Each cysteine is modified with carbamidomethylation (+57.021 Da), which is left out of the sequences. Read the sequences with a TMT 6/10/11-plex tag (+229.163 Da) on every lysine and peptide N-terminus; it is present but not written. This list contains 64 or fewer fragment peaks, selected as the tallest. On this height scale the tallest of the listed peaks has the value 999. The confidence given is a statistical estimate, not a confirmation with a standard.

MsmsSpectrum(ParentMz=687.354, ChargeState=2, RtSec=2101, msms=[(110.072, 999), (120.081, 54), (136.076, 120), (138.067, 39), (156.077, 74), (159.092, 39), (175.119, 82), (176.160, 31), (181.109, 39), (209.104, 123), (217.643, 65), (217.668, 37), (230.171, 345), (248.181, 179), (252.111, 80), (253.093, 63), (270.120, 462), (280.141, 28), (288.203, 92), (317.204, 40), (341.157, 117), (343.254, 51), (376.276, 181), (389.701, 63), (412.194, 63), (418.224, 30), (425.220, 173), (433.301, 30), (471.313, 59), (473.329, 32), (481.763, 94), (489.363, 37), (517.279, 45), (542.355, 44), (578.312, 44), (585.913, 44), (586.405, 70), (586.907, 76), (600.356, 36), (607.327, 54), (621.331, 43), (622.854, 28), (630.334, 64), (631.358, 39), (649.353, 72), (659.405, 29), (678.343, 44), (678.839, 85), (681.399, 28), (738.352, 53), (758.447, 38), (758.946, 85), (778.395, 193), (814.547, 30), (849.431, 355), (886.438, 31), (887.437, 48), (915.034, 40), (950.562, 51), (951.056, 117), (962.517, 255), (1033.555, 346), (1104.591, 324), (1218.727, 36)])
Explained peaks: 110.072 H immonium, 120.081 F immonium, 181.109 internal AH-CO, 209.104 internal AH, 230.171 tag ion, 252.111 y_2-H2O, 253.093 y_2-NH3, 270.120 y_2, 280.141 internal AAH, 317.204 b_1, 341.157 y_3, 389.701 y_8-H2O²⁺, 412.194 y_4, 578.312 b_3, 621.331 b_10²⁺, 649.353 b_4, 678.839 parent-NH3²⁺, 778.395 b_5, 849.431 b_6, 962.517 b_7, 1033.555 b_8, 1104.591 b_9
Proposed peptide: SNFAEALAAHN (confidence 0.99)
Mods: only the fixed ones | Chemical formula: C57[13C]4H93N16[15N]O19 | Theoretical neutral mass: 1372.6938 Da | Bonds covered: 9 of 10 | Protein: Protein disulfide-isomerase (P4hb, P04785) | Species: Rattus norvegicus | Neutral mass: 1372.693 Da | Cleavage: one end was not made by the enzyme | Stretches of unproven order: N2-F3

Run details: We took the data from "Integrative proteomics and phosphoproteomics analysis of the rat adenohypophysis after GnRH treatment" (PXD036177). The sample material stems from Rattus norvegicus. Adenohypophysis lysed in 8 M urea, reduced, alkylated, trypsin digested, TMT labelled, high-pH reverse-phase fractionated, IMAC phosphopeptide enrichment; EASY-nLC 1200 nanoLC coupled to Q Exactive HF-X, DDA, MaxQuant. Conditions of this sample: material: adenohypophysis; multiplexed conditions: negative control and GnRH (gonadorelin) treated. Proteolysis was carried out with trypsin. The experiment used HCD for fragmentation.